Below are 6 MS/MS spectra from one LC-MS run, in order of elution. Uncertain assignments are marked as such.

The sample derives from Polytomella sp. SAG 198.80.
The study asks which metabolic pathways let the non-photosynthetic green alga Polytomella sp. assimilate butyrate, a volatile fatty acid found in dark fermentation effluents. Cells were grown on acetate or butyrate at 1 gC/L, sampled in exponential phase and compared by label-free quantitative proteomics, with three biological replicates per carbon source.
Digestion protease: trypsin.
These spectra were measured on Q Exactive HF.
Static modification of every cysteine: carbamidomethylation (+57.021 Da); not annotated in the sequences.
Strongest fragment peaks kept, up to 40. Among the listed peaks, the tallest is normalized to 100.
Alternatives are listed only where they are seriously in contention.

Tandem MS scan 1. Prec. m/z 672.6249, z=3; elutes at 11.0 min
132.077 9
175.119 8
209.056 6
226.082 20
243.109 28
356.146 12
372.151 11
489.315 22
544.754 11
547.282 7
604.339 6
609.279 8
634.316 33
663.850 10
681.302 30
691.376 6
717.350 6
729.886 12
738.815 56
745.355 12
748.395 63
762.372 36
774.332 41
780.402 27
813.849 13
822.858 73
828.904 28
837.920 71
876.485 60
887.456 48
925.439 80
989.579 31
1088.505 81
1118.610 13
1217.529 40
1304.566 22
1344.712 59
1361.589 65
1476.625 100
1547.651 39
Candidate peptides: not identified

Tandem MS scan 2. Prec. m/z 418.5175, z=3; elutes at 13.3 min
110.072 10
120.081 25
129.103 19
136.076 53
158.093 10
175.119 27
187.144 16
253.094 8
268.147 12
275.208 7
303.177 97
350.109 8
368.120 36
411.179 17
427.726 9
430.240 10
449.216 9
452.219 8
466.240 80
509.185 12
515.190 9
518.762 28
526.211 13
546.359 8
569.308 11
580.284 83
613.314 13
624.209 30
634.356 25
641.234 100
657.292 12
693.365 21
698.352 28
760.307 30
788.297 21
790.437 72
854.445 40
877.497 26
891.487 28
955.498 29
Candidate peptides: unassigned

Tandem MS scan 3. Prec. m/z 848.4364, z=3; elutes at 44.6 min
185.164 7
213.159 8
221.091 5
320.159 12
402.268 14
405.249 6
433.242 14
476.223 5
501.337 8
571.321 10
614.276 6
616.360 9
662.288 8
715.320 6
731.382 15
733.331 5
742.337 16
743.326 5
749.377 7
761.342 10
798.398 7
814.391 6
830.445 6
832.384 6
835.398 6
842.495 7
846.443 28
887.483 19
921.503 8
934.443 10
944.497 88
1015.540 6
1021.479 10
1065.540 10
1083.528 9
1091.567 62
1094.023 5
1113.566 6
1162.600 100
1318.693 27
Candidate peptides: unidentified

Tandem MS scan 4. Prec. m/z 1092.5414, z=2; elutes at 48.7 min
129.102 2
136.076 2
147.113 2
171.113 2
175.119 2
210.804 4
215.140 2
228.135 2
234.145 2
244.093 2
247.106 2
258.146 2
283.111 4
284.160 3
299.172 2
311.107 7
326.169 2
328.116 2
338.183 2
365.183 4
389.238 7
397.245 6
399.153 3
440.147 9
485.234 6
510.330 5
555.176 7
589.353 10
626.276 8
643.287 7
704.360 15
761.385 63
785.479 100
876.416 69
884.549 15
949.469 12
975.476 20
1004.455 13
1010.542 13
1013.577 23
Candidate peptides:
1) M[+15.9949]YEDTESSLVEVPVSIIEK: very strong, 99%
Monoisotopic mass: 2183.0555 Da
Explained peaks:
| m/z | ion |
|---|---|
| 129.102 | y1-H2O |
| 136.076 | immonium Y |
| 147.113 | y1 |
| 247.106 | b2-CH4SO |
| 258.146 | y2-H2O |
| 283.111 | a2 |
| 284.160 | int. PVS |
| 311.107 | b2 |
| 326.169 | int. EVP |
| 389.238 | y3 |
| 397.245 | int. PVSI |
| 440.147 | b3 |
| 510.330 | int. PVSII |
| 555.176 | b4 |
| 589.353 | y5 |
| 785.479 | y7 |
| 884.549 | y8 |
| 1013.577 | y9 |

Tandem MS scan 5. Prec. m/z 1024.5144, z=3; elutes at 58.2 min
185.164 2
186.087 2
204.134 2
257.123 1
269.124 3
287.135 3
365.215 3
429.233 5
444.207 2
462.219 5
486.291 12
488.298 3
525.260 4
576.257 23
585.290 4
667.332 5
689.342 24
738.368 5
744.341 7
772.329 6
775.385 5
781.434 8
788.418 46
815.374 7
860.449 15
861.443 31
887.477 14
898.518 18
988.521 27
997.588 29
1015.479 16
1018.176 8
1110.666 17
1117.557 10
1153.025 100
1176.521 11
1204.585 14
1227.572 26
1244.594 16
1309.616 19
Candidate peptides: unidentified

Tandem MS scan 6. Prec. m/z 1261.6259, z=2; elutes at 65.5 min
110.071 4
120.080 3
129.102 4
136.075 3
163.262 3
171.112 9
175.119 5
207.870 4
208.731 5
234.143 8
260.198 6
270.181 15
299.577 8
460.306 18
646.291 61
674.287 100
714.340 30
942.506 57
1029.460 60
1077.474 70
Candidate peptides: unassigned